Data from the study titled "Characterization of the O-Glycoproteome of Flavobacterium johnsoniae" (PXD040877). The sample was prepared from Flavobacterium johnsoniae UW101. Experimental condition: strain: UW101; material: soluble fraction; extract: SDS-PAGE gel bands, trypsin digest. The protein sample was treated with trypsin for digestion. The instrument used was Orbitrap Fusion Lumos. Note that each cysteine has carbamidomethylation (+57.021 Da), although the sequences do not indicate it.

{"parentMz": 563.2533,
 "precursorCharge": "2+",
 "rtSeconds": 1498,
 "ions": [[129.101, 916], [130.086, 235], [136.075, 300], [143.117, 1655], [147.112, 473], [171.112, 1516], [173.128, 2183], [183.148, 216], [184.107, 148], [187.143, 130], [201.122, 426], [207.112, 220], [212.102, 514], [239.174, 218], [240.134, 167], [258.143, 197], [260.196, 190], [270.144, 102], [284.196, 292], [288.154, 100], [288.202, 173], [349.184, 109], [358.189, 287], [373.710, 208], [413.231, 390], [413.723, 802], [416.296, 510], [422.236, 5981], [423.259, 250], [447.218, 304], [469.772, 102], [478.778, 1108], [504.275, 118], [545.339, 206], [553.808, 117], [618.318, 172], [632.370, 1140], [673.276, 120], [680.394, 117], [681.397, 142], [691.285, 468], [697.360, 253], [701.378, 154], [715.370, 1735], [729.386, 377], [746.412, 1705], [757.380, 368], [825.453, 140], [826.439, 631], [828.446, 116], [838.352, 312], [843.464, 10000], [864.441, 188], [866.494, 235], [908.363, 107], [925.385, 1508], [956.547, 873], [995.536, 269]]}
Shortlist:
1) SISFEDGNEK: 90%
PTMs: none
Chemical formula: C47H72N12O20
Calculated monoisotopic mass: 1124.4986 Da
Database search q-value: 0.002
Taxon: Flavobacterium johnsoniae
Neutral mass: 1124.492 Da
Cleavage: one end was not made by the enzyme
Stretches of unproven order: S1-I2, E5-D6, G7-E9
Peak assignments:
147.112 → y1+
447.218 → y4+
691.285 → y6+
838.352 → y7+
925.385 → y8+
201.122 → b2+
288.154 → b3+
129.101 → y1-H2O+
130.086 → y1-NH3+
258.143 → y2-H2O+
673.276 → y6-H2O+
908.363 → y8-NH3+
270.144 → b3-H2O+
173.128 → a2+